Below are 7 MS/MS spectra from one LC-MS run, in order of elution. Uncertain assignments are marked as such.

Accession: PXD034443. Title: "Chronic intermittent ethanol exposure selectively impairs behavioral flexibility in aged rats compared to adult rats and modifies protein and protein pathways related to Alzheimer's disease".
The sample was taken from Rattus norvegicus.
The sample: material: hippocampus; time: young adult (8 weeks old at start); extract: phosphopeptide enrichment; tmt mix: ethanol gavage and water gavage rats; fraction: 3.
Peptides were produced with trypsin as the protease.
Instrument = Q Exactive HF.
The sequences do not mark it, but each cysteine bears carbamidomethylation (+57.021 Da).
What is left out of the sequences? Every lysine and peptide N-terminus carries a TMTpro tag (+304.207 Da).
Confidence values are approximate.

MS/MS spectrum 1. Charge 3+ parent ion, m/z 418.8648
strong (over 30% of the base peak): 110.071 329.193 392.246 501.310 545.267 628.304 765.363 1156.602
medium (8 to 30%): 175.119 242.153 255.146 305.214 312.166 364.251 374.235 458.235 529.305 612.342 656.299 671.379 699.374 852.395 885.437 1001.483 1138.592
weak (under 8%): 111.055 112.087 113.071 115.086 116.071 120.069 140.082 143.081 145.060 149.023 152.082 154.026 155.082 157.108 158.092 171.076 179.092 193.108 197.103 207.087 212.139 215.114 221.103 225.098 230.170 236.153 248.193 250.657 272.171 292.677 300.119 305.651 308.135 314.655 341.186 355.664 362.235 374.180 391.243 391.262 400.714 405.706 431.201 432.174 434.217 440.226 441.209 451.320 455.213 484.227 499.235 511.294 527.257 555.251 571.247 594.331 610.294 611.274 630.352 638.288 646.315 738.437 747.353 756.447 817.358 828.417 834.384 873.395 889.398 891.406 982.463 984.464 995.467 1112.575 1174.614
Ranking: {"SHT(ph)SEGPR": "very likely", "SHTS(ph)EGPR": "long shot"}
The fragments leave the site open.
Mods: phosphorylation on T3; Elemental formula: C42[13C]7H81N14[15N]2O20P; Calculated monoisotopic mass: 1253.5726 Da
Annotated peaks (first sequence): 175.119 (y1 +R), 272.171 (y2 +P), 329.193 (y3 +G), 458.235 (y4 +E), 545.267 (y5 +S), 432.174 (y7^2 +HT(ph)), 392.246 (b1 +S), 529.305 (b2 +H), 355.664 (b3^2 +T(ph)), 157.108 (y1-H2O), 158.092 (y1-NH3), 255.146 (y2-NH3), 312.166 (y3-NH3), 440.226 (y4-H2O), 441.209 (y4-NH3), 527.257 (y5-H2O), 628.304 (y6-H3PO4), 314.655 (y6-H3PO4^2), 765.363 (y7-H3PO4), 511.294 (b2-H2O), 612.342 (b3-H3PO4), 699.374 (b4-H3PO4), 828.417 (b5-H3PO4), 885.437 (b6-H3PO4), 364.251 (a1), 501.310 (a2), 155.082 (internal-GP), 110.071 (immonium H), 112.087 (immonium R-NH3), 305.214 (intact tag)

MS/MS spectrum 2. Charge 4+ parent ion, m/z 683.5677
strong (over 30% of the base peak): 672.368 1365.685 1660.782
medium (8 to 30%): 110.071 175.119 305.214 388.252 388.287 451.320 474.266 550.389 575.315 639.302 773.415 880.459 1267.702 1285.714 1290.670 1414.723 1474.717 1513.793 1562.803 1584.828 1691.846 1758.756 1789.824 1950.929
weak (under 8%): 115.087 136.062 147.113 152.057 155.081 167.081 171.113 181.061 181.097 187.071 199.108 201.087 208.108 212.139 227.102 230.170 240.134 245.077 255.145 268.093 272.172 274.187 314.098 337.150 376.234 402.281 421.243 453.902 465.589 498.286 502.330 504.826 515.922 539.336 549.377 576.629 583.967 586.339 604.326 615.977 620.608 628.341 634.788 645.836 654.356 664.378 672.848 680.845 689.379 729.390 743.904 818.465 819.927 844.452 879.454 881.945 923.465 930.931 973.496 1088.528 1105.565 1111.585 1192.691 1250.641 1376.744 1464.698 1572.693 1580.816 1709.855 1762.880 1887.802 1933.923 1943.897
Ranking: {"KRDS(ph)DS(ph)DADEATPTTTPR": "near certain"}
Mods: phosphorylation on S4 and phosphorylation on S6; Elemental formula: C93[13C]14H179N27[15N]4O47P2; Calculated monoisotopic mass: 2730.2396 Da; Organism: Rattus norvegicus
Annotated peaks: 175.119 (y1 +R), 272.172 (y2 +P), 474.266 (y4 +TT), 575.315 (y5 +T), 672.368 (y6 +P), 773.415 (y7 +T), 844.452 (y8 +A), 973.496 (y9 +E), 1088.528 (y10 +D), 504.826 (b3^2 +KRD), 1290.670 (b5 +S(ph)D), 645.836 (b5^2), 1572.693 (b7 +S(ph)D), 1758.756 (b9 +AD), 1887.802 (b10 +E), 255.145 (y2-NH3), 654.356 (y6-H2O), 539.336 (b4-H3PO4^2), 1192.691 (b5-H3PO4), 1474.717 (b7-H3PO4), 1660.782 (b9-H3PO4), 1789.824 (b10-H3PO4), 930.931 (b11-H3PO4^2), 305.214 (intact tag)

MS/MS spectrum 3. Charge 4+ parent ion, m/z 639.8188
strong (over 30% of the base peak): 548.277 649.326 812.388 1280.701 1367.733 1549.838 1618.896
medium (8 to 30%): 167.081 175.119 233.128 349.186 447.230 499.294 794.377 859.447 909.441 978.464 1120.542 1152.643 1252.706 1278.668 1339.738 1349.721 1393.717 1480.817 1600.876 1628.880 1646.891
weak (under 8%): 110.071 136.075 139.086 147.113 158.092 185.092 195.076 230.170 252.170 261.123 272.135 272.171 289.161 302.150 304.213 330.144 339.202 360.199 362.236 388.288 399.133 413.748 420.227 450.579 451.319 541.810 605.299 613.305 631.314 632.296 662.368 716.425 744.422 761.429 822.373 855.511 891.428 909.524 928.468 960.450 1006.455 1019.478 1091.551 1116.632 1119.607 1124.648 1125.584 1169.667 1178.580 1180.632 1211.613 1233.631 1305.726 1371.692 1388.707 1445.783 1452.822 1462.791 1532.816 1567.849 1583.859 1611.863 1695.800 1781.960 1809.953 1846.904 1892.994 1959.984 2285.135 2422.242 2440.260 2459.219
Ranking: {"GHLSRPEAQSLS(ph)PYTTSANR": "near certain"}
Mods: phosphorylation on S12; Elemental formula: C99[13C]7H172N31[15N]2O38P; Calculated monoisotopic mass: 2555.2454 Da; Organism: Rattus norvegicus
Annotated peaks: 175.119 (y1 +R), 289.161 (y2 +N), 360.199 (y3 +A), 447.230 (y4 +S), 548.277 (y5 +T), 649.326 (y6 +T), 812.388 (y7 +Y), 909.441 (y8 +P), 362.236 (b1 +G), 499.294 (b2 +H), 855.511 (b5 +LSR), 1152.643 (b8 +PEA), 1280.701 (b9 +Q), 1367.733 (b10 +S), 1480.817 (b11 +L), 158.092 (y1-NH3), 272.135 (y2-NH3), 631.314 (y6-H2O), 632.296 (y6-NH3), 794.377 (y7-H2O), 891.428 (y8-H2O), 978.464 (y9-H3PO4), 1091.551 (y10-H3PO4), 1178.580 (y11-H3PO4), 1846.904 (y17-H3PO4), 1959.984 (y18-H3PO4), 1349.721 (b10-H2O), 1549.838 (b12-H3PO4), 1646.891 (b13-H3PO4), 1809.953 (b14-H3PO4), 1124.648 (a8), 1252.706 (a9), 1339.738 (a10), 1452.822 (a11), 233.128 (internal-PY-CO), 261.123 (internal-PY), 110.071 (immonium H), 136.075 (immonium Y)

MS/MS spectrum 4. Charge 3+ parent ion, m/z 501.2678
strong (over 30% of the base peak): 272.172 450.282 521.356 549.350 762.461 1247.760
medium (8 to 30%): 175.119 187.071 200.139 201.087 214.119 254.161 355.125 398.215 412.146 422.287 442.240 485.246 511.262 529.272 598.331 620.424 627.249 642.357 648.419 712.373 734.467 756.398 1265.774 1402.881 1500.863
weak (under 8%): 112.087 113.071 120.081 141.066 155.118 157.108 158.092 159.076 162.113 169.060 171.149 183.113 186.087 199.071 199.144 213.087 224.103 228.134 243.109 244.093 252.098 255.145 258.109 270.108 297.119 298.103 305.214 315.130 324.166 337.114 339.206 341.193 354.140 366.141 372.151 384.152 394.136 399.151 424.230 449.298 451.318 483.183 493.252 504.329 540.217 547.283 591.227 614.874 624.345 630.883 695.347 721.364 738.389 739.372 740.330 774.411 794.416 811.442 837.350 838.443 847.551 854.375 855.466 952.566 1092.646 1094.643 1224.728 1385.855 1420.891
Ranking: {"VLMGGLRDT(ph)R": "likely"}
Annotated peaks: 175.119 (y1 +R), 627.249 (y4 +RDT(ph)), 740.330 (y5 +L), 854.375 (y7 +GG), 648.419 (b3 +VLM), 762.461 (b5 +GG), 157.108 (y1-H2O), 158.092 (y1-NH3), 529.272 (y4-H3PO4), 642.357 (y5-H3PO4), 756.398 (y7-H3PO4), 837.350 (y7-NH3), 620.424 (a3), 112.087 (immonium R-NH3), 305.214 (intact tag)

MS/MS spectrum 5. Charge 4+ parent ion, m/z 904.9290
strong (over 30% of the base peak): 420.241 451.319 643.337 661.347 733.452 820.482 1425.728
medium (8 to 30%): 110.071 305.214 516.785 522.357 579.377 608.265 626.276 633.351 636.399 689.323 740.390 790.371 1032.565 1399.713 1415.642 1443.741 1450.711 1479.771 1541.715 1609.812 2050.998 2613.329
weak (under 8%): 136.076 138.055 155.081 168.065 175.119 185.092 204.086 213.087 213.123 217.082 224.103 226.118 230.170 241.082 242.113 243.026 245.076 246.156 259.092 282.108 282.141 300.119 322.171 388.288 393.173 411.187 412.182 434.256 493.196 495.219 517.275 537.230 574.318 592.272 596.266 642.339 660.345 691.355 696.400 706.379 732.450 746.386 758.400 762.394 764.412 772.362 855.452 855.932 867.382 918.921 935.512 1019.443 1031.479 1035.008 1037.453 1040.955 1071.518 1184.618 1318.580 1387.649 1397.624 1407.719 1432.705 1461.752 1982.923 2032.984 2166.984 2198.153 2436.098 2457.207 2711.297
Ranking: {"DPGSPPPPQGDTPPSEGSAPGSTS(ph)PDSPGGAK": "toss-up", "DPGSPPPPQGDTPPSEGSAPGS(ph)TSPDSPGGAK": "long shot", "DPGSPPPPQGDTPPSEGSAPGST(ph)SPDSPGGAK": "long shot", "DPGSPPPPQGDTPPSEGS(ph)APGSTSPDSPGGAK": "long shot"}
The fragments leave the site open.
Organism: Rattus norvegicus
Annotated peaks (first sequence): 451.319 (y1 +K), 522.357 (y2 +A), 579.377 (y3 +G), 636.399 (y4 +G), 733.452 (y5 +P), 820.482 (y6 +S), 935.512 (y7 +D), 1032.565 (y8 +P), 516.785 (y8^2), 1387.649 (y11 +STS(ph)), 1541.715 (y13 +PG), 2166.984 (y20), 420.241 (b1 +D), 574.318 (b3 +PG), 661.347 (b4 +S), 758.400 (b5 +P), 855.452 (b6 +P), 1450.711 (b12), 1443.741 (y13-H3PO4), 1035.008 (y20-H3PO4^2), 643.337 (b4-H2O), 740.390 (b5-H2O), 1432.705 (b12-H2O), 633.351 (a4), 155.081 (internal-PG), 185.092 (internal-SP), 213.087 (internal-PD), 217.082 (internal-DT), 224.103 (internal-PGS-H2O), 226.118 (internal-PQ), 242.113 (internal-PGS), 282.108 (internal-PDS-H2O), 300.119 (internal-PDS), 411.187 (internal-DTPP), 495.219 (internal-PPQGD), 517.275 (internal-PPPPQ), 592.272 (internal-PPPQGD), 596.266 (internal-PPQGDT), 305.214 (intact tag)

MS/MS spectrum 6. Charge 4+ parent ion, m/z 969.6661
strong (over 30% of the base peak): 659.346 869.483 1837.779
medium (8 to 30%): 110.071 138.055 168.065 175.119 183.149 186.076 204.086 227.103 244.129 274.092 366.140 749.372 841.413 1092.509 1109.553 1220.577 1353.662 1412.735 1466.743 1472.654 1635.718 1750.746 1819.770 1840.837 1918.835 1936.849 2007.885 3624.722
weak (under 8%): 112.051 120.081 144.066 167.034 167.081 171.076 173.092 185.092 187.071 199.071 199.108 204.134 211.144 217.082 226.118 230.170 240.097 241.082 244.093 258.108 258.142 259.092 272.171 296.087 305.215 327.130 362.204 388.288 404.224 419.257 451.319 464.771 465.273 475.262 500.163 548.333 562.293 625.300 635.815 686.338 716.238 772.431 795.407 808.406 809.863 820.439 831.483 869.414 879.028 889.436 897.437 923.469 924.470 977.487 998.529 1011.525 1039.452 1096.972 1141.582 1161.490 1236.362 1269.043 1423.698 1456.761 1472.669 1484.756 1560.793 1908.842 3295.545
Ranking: {"NQSDLDDQHDYDSVAS(ph)DEDTDQEPLPSAGATR": "toss-up", "NQSDLDDQHDYDSVASDEDT(ph)DQEPLPSAGATR": "long shot"}
The fragments leave the site open.
Organism: Rattus norvegicus
Annotated peaks (first sequence): 175.119 (y1 +R), 404.224 (y4 +GAT), 475.262 (y5 +A), 562.293 (y6 +S), 659.346 (y7 +P), 772.431 (y8 +L), 869.483 (y9 +P), 998.529 (y10 +E), 419.257 (b1 +N), 749.372 (b4 +QSD), 977.487 (b6 +LD), 1092.509 (b7 +D), 1220.577 (b8 +Q), 1472.654 (b10 +HD), 1635.718 (b11 +Y), 1750.746 (b12 +D), 1837.779 (b13 +S), 1936.849 (b14 +V), 2007.885 (b15 +A), 1109.553 (y11-NH3), 1819.770 (b13-H2O), 1918.835 (b14-H2O), 1908.842 (a14), 167.081 (internal-PS-H2O), 173.092 (internal-AT), 183.149 (internal-PL-CO), 185.092 (internal-PS), 199.071 (internal-DT-H2O), 199.108 (internal-EP-CO), 211.144 (internal-PL), 217.082 (internal-DT), 227.103 (internal-EP), 240.097 (internal-QE-H2O), 244.093 (internal-DQ), 258.108 (internal-QE), 110.071 (immonium H), 305.215 (intact tag)

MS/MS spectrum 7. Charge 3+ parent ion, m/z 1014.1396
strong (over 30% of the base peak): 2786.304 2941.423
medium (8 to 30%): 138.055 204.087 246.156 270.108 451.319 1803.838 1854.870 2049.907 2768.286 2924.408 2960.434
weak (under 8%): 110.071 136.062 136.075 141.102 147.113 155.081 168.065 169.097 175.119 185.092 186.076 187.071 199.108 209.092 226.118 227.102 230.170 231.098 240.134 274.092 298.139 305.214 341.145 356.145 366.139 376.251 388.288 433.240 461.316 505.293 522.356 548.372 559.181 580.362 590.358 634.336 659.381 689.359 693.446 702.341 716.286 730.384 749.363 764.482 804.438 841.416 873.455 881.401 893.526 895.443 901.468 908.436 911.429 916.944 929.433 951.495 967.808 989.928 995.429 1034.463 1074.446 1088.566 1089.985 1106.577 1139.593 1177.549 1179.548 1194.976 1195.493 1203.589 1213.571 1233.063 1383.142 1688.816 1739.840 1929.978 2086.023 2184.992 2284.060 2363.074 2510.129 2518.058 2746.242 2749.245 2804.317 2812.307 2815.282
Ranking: {"RES(ph)VASGDDRAEEDMDEALEK": "very likely", "RESVAS(ph)GDDRAEEDMDEALEK": "long shot"}
The fragments leave the site open.
Mods: phosphorylation on S3; Elemental formula: C108[13C]14H201N30[15N]4O51PS; Calculated monoisotopic mass: 3039.3989 Da; Organism: Rattus norvegicus
Annotated peaks (first sequence): 451.319 (y1 +K), 580.362 (y2 +E), 693.446 (y3 +L), 764.482 (y4 +A), 893.526 (y5 +E), 1139.593 (y7 +MD), 1739.840 (y12), 1854.870 (y13 +D), 2184.992 (y17), 2284.060 (y18 +V), 461.316 (b1 +R), 590.358 (b2 +E), 1074.446 (b16^2), 659.381 (b3-H3PO4), 1088.566 (b8-H3PO4), 1203.589 (b9-H3PO4), 1688.816 (b13-H3PO4), 1803.838 (b14-H3PO4), 2049.907 (b16-H3PO4), 1089.985 (b17-H3PO4^2), 2363.074 (b19-H3PO4), 305.214 (intact tag)